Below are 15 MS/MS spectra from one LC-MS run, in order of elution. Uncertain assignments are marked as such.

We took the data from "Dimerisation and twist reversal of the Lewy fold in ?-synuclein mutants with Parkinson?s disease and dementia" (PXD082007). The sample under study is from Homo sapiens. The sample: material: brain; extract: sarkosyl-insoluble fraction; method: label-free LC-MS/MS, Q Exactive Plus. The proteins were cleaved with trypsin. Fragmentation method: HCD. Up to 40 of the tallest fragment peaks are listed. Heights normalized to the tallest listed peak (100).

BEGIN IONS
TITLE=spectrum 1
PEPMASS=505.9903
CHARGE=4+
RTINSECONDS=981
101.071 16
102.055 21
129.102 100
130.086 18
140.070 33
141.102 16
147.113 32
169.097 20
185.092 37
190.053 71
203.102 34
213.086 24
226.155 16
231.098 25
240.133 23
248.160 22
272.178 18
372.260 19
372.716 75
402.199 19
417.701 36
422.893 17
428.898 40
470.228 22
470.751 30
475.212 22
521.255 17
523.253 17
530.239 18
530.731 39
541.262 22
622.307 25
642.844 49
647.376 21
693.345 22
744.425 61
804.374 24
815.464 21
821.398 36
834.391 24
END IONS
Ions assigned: 147.113 -> y1 +K | 248.160 -> y2 +T | 834.391 -> y8 | 417.701 -> y8(2+) | 475.212 -> y9(2+) +N[+0.9840] | 129.102 -> y1-H2O | 130.086 -> y1-NH3 | 530.239 -> y10-H2O(2+) | 530.731 -> y10-NH3(2+) | 101.071 -> imm(Q) | 102.055 -> imm(E)
Proposed peptide: LKESLDSGNQN[+0.9840]GGNDDKTK, probability 55%

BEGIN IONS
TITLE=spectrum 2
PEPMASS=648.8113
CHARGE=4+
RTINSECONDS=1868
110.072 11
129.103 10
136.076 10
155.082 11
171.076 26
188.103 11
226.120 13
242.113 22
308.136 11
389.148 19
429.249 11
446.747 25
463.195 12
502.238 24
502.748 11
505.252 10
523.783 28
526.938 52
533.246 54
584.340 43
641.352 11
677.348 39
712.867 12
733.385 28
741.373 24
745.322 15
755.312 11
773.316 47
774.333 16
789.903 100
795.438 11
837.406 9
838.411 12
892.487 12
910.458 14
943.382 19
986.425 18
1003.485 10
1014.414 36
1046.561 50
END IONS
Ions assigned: 429.249 -> y5 | 795.438 -> y9 | 892.487 -> y10 +P | 446.747 -> y10(2+) | 1046.561 -> y12 +PG | 523.783 -> y12(2+) | 677.348 -> y15(2+) +P[+15.9949]GH | 712.867 -> y16(2+) +A | 741.373 -> y17(2+) +G | 789.903 -> y18(2+) +P | 526.938 -> y18(3+) | 910.458 -> y21(2+) +P[+15.9949]GA | 773.316 -> b8 | 943.382 -> b10 +P[+15.9949]G | 1014.414 -> b11 +A | 129.103 -> y1-H2O | 755.312 -> b8-H2O | 463.195 -> b10-H2O(2+) | 745.322 -> a8 | 986.425 -> a11 | 155.082 -> internal PG | 171.076 -> internal P[+15.9949]G | 226.120 -> internal GAP | 242.113 -> internal P[+15.9949]GA | 308.136 -> internal P[+15.9949]GH | 533.246 -> internal PGAP[+15.9949]GH | 110.072 -> imm(H)
Proposed peptide: GDRGENGSP[+15.9949]GAPGAP[+15.9949]GHPGPP[+15.9949]GPVGPAGK, probability 30%; alternatively GDRGENGSP[+15.9949]GAPGAP[+15.9949]GHPGPPGP[+15.9949]VGPAGK, probability 5%

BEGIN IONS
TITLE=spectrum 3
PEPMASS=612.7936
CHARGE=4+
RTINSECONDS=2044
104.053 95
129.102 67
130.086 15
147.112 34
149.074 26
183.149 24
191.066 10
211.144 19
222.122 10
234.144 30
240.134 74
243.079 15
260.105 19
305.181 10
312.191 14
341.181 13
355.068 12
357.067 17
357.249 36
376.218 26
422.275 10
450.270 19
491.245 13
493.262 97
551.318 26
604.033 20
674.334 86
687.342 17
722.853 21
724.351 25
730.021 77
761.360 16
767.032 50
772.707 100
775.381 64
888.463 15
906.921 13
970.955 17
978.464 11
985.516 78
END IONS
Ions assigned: 147.112 -> y1 +K | 234.144 -> y2 +S | 305.181 -> y3 +A | 376.218 -> y4 +A | 491.245 -> y5 +D | 730.021 -> y18(3+) | 772.707 -> y19(3+) +Q | 260.105 -> b2 +MQ | 129.102 -> y1-H2O | 130.086 -> y1-NH3 | 243.079 -> b2-NH3 | 104.053 -> imm(M)
Proposed peptide: MQEQLERNRQC[+57.0215]QQNLDAASK with an M+1 precursor, probability 90%
Share of listed intensity explained: 37%

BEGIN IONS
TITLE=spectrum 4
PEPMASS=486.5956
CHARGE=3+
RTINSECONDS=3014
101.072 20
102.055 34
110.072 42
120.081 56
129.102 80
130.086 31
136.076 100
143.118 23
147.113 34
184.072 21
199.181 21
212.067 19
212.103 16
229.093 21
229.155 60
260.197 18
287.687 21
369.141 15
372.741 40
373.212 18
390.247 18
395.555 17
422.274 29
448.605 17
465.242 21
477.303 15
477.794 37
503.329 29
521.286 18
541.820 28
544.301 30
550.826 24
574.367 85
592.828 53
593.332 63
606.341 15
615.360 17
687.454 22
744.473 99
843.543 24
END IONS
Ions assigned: 147.113 -> y1 +K | 390.247 -> y3 +RS | 503.329 -> y4 +I | 574.367 -> y5 +A | 287.687 -> y5(2+) | 687.454 -> y6 +L | 744.473 -> y7 +G | 372.741 -> y7(2+) | 843.543 -> y8 +V | 422.274 -> y8(2+) | 550.826 -> y10(2+) +EQ | 229.093 -> b2 +NN | 129.102 -> y1-H2O | 130.086 -> y1-NH3 | 477.303 -> y9-H2O(2+) | 477.794 -> y9-NH3(2+) | 541.820 -> y10-H2O(2+) | 606.341 -> y11-H2O(2+) | 212.067 -> b2-NH3 | 101.072 -> imm(Q) | 102.055 -> imm(E)
Proposed peptide: NNEEQVGLAIRSK, probability 99%
Share of listed intensity explained: 54%
Cleavage: one end was not made by the enzyme

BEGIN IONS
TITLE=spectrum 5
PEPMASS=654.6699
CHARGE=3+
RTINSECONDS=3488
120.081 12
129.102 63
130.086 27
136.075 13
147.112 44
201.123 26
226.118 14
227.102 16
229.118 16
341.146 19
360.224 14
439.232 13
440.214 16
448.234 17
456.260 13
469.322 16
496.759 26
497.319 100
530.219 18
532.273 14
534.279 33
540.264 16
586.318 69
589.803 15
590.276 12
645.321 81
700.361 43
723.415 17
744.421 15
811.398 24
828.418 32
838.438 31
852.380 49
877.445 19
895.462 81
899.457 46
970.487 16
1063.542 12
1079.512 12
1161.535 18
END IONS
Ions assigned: 147.112 -> y1 +K | 360.224 -> y3 +NV | 586.318 -> y5 +PE | 700.361 -> y6 +N | 828.418 -> y7 +Q | 899.457 -> y8 +A | 970.487 -> y9 +A | 534.279 -> y10(2+) +P | 497.319 -> b4 | 723.415 -> b6 +PE | 838.438 -> b7 +D | 895.462 -> b8 +G | 448.234 -> b8(2+) | 496.759 -> b9(2+) +P | 1063.542 -> b10 +A | 532.273 -> b10(2+) | 129.102 -> y1-H2O | 130.086 -> y1-NH3 | 811.398 -> y7-NH3 | 877.445 -> b8-H2O | 439.232 -> b8-H2O(2+) | 469.322 -> a4 | 226.118 -> internal GPA | 227.102 -> internal PE | 341.146 -> internal NPE | 440.214 -> internal PENV
Proposed peptide: QRVIPEDGPAAQNPENVK, probability 99%
Share of listed intensity explained: 72%
Cleavage: one end was not made by the enzyme

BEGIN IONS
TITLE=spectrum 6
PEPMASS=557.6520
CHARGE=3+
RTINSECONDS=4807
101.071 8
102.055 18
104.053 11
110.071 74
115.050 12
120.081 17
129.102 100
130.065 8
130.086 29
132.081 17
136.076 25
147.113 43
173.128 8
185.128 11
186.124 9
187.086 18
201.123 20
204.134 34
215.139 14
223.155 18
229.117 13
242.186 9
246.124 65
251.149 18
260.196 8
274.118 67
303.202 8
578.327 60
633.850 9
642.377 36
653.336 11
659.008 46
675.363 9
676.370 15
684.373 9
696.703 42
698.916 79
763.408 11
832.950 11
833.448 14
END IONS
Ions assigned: 147.113 -> y1 +K | 204.134 -> y2 +G | 303.202 -> y3 +V | 578.327 -> y11(2+) | 642.377 -> y12(2+) +K | 698.916 -> y13(2+) +L | 274.118 -> b2 +SW | 633.850 -> b11(2+) | 684.373 -> b12(2+) +T | 129.102 -> y1-H2O | 130.086 -> y1-NH3 | 186.124 -> y2-H2O | 675.363 -> b12-H2O(2+) | 246.124 -> a2 | 173.128 -> internal TV-CO | 201.123 -> internal TV | 242.186 -> internal LK | 101.071 -> imm(Q) | 102.055 -> imm(E)
Proposed peptide: SWLKPRLGQEATVGK with an M+1 precursor, probability 99%
Share of listed intensity explained: 60%

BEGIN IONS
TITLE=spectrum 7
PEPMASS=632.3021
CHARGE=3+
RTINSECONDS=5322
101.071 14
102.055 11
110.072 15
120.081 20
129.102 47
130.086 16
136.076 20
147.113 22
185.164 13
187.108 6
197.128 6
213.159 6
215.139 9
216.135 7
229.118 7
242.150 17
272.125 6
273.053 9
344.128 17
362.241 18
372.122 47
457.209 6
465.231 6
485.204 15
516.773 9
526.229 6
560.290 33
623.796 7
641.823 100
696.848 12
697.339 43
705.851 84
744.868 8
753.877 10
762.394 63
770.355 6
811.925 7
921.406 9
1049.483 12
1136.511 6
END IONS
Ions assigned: 147.113 -> y1 +K | 362.241 -> y3 +SK | 516.773 -> y9(2+) | 560.290 -> y10(2+) +S | 641.823 -> y11(2+) +Y | 705.851 -> y12(2+) +Q | 762.394 -> y13(2+) +L | 811.925 -> y14(2+) +V | 273.053 -> b2 +C[+39.9949]E | 372.122 -> b3 +V | 485.204 -> b4 +L | 129.102 -> y1-H2O | 130.086 -> y1-NH3 | 696.848 -> y12-H2O(2+) | 697.339 -> y12-NH3(2+) | 753.877 -> y13-NH3(2+) | 344.128 -> a3 | 457.209 -> a4 | 185.164 -> internal VL-CO | 213.159 -> internal VL | 216.135 -> internal SK | 229.118 -> internal EV | 242.150 -> internal LQ | 101.071 -> imm(Q) | 102.055 -> imm(E) | 136.076 -> imm(Y)
Proposed peptide: C[+39.9949]EVLQYSAREAQDSKK, probability 75%

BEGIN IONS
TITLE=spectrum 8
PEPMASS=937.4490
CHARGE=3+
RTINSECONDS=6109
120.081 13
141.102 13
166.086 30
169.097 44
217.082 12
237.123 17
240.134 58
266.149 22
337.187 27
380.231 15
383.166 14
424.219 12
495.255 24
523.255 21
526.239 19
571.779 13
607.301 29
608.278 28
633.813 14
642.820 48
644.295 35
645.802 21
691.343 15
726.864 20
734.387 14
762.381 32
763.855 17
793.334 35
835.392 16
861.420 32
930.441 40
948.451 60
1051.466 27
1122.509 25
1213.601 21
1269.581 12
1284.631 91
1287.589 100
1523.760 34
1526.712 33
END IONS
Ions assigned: 166.086 -> y1 +F | 237.123 -> y2 +A | 793.334 -> y8 | 1287.589 -> y13 | 644.295 -> y13(2+) | 1526.712 -> y16 +PAA | 763.855 -> y16(2+) | 383.166 -> b4 | 608.278 -> b6 +PQ | 861.420 -> b9 +PGV | 948.451 -> b10 +S | 523.255 -> b11(2+) +P | 571.779 -> b12(2+) +P | 1213.601 -> b13 +A | 607.301 -> b13(2+) | 1284.631 -> b14 +A | 642.820 -> b14(2+) | 691.343 -> b15(2+) +P | 726.864 -> b16(2+) +A | 1523.760 -> b17 +A | 762.381 -> b17(2+) | 1269.581 -> y13-H2O | 930.441 -> b10-H2O | 633.813 -> b14-H2O(2+) | 141.102 -> internal PA-CO | 169.097 -> internal PA | 217.082 -> internal TD | 240.134 -> internal PAA | 266.149 -> internal PPA | 337.187 -> internal PPAA | 380.231 -> internal PGPK | 495.255 -> internal PGPKD | 120.081 -> imm(F)
Proposed peptide: GSTHPQPGVSPPAAPAAPGPKDGPGETDAF, probability 90%
Share of listed intensity explained: 88%
Cleavage: one end was not made by the enzyme

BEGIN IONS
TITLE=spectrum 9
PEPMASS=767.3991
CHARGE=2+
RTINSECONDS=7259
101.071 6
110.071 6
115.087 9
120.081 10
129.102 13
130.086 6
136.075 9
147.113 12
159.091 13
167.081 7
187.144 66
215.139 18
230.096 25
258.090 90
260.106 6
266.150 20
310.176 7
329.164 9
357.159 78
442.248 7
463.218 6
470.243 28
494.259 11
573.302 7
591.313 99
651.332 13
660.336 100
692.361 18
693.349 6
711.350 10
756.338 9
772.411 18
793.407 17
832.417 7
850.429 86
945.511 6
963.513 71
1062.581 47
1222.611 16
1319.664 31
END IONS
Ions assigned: 147.113 -> y1 +K | 310.176 -> y2 +Y | 494.259 -> y4 +PS | 591.313 -> y5 +P | 692.361 -> y6 +T | 793.407 -> y7 +T | 850.429 -> y8 +G | 963.513 -> y9 +L | 1062.581 -> y10 +V | 1222.611 -> y11 +C[+57.0215] | 1319.664 -> y12 +P | 660.336 -> y12(2+) | 215.139 -> b2 +TL | 129.102 -> y1-H2O | 130.086 -> y1-NH3 | 573.302 -> y5-H2O | 832.417 -> y8-H2O | 945.511 -> y9-H2O | 651.332 -> y12-H2O(2+) | 187.144 -> a2 | 230.096 -> internal PC[+57.0215]-CO | 258.090 -> internal PC[+57.0215] | 260.106 -> internal C[+57.0215]V | 357.159 -> internal PC[+57.0215]V | 470.243 -> internal LPC[+57.0215]V | 136.075 -> imm(Y)
Proposed peptide: TLPC[+57.0215]VLGTTPPSYK, probability 99%
Share of listed intensity explained: 87%
Cleavage: one end was not made by the enzyme

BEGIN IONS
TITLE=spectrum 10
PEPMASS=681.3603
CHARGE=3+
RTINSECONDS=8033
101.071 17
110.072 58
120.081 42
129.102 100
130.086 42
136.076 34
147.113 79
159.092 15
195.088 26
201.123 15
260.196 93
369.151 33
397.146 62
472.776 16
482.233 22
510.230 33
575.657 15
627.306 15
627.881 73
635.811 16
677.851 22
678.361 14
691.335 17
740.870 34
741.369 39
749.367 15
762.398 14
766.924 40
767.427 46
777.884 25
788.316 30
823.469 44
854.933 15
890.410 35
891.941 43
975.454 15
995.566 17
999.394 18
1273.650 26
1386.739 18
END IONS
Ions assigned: 147.113 -> y1 +K | 260.196 -> y2 +L | 627.881 -> y11(2+) | 766.924 -> y13(2+) +YD | 823.469 -> y14(2+) +I | 397.146 -> b4 | 510.230 -> b5 +I | 788.316 -> b7 +YD | 635.811 -> b11(2+) | 777.884 -> b14(2+) +LNG | 891.941 -> b16(2+) +ID | 129.102 -> y1-H2O | 130.086 -> y1-NH3 | 369.151 -> a4 | 482.233 -> a5 | 195.088 -> internal GH | 110.072 -> imm(H) | 136.076 -> imm(Y) | 767.427 -> y13(2+)+i
Proposed peptide: SN[+0.9840]GHIYDNRIVLNGIDLK, probability 85%
Share of listed intensity explained: 67%

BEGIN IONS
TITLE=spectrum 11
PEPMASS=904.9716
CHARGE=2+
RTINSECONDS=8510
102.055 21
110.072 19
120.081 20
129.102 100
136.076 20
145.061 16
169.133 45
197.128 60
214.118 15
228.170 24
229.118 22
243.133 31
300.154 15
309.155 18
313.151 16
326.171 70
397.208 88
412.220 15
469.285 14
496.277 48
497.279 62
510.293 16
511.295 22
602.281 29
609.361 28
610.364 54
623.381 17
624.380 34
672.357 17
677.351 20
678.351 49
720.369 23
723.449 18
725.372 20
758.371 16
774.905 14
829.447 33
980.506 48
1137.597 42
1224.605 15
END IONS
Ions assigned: 672.357 -> y6 | 980.506 -> y9 +PPN | 228.170 -> b2 +VK | 829.447 -> b7 | 1137.597 -> b10 +PPN | 725.372 -> b13(2+) +PTN | 774.905 -> b14(2+) +V | 243.133 -> y2-H2O | 102.055 -> imm(E) | 120.081 -> imm(F)
Proposed peptide: VKPVFEEPPNPTNVEI, probability 85%
Share of listed intensity explained: 22%
Cleavage: one end was not made by the enzyme

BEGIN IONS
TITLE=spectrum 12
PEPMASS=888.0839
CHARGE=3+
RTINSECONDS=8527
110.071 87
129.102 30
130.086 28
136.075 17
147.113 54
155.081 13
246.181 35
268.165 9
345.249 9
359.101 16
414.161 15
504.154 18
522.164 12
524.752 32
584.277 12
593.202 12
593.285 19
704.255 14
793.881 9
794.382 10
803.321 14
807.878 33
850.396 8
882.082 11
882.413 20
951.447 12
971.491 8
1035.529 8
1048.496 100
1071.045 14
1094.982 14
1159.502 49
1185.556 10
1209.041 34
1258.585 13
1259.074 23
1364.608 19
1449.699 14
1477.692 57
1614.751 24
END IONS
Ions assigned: 147.113 -> y1 +K | 246.181 -> y2 +V | 345.249 -> y3 +V | 850.396 -> y7 | 951.447 -> y8 +T | 1048.496 -> y9 +P | 524.752 -> y9(2+) | 1185.556 -> y10 +H | 593.285 -> y10(2+) | 971.491 -> y17(2+) | 1035.529 -> y18(2+) +Q | 1071.045 -> y19(2+) +A | 359.101 -> b4 | 522.164 -> b5 +Y | 593.202 -> b6 +A | 1364.608 -> b13 | 1477.692 -> b14 +I | 1614.751 -> b15 +H | 807.878 -> b15(2+) | 1094.982 -> b20(2+) | 1159.502 -> b21(2+) +E | 1209.041 -> b22(2+) +V | 129.102 -> y1-H2O | 130.086 -> y1-NH3 | 584.277 -> y10-H2O(2+) | 504.154 -> b5-H2O | 1449.699 -> a14 | 882.082 -> parent-H2O(3+) | 882.413 -> parent-NH3(3+) | 704.255 -> internal PTC[+57.0215]SEE | 110.071 -> imm(H) | 136.075 -> imm(Y)
Proposed peptide: C[+39.9949]GASYAQVMRTVGIHPTC[+57.0215]SEEVVK, probability 70%

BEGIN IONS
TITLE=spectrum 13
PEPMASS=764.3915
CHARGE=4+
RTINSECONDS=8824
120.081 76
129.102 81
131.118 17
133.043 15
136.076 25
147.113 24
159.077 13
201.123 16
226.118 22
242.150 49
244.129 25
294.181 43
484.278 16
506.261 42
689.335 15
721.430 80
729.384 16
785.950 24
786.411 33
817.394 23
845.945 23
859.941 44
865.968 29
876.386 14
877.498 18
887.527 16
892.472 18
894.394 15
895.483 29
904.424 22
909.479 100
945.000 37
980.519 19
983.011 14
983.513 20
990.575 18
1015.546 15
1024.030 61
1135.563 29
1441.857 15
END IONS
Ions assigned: 147.113 -> y1 +K | 294.181 -> y2 +F | 506.261 -> y4 +PD | 1441.857 -> y13 | 721.430 -> y13(2+) | 785.950 -> y14(2+) +E | 865.968 -> y15(2+) +C[+57.0215] | 909.479 -> y16(2+) +S | 945.000 -> y17(2+) +A | 980.519 -> y18(2+) +A | 1024.030 -> y19(2+) +S | 242.150 -> b2 +LQ | 484.278 -> b4 +LE | 894.394 -> b7 +YC[+57.0215]S | 129.102 -> y1-H2O | 876.386 -> b7-H2O | 159.077 -> internal SA | 201.123 -> internal SL | 120.081 -> imm(F) | 133.043 -> imm(C(cam)) | 136.076 -> imm(Y)
Proposed peptide: LQLEYC[+57.0215]SLSAASC[+57.0215]EPLASVLRAKPDFK with an M+1 precursor, probability 99%
Share of listed intensity explained: 66%

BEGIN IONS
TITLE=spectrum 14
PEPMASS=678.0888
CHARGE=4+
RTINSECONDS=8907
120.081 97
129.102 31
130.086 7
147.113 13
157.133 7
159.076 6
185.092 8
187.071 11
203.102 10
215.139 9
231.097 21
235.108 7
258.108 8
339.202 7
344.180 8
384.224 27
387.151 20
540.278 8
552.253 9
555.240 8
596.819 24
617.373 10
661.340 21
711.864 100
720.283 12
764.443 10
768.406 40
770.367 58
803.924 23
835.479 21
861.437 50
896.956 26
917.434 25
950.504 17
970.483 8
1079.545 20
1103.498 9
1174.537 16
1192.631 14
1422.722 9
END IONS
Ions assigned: none made
Proposed peptide: unidentified

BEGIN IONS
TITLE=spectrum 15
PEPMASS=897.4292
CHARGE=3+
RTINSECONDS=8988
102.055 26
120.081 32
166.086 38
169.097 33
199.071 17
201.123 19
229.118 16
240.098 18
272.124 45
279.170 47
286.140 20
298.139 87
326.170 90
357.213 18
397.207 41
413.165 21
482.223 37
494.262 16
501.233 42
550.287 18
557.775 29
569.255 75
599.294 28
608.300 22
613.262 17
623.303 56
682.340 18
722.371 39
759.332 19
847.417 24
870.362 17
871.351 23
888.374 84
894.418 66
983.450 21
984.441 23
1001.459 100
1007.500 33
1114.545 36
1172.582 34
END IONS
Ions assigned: 166.086 -> y1 +F | 279.170 -> y2 +L | 550.287 -> y5 +VGD | 847.417 -> y8 +PAE | 1172.582 -> y11 +PLD | 759.332 -> b7 | 888.374 -> b8 +E | 1001.459 -> b9 +I | 1114.545 -> b10 +L | 482.223 -> b5-NH3 | 613.262 -> b6-NH3 | 870.362 -> b8-H2O | 871.351 -> b8-NH3 | 983.450 -> b9-H2O | 984.441 -> b9-NH3 | 272.124 -> internal VGD | 286.140 -> internal EVG | 298.139 -> internal PAE | 326.170 -> internal PLD | 397.207 -> internal LDPA | 413.165 -> internal DPAE | 494.262 -> internal PLDPA | 569.255 -> internal PAEVGD | 623.303 -> internal PLDPAE | 102.055 -> imm(E) | 120.081 -> imm(F)
Proposed peptide: QGLEAMEEILTSSEPLDPAEVGDLF, probability 90%
Share of listed intensity explained: 73%
Cleavage: one end was not made by the enzyme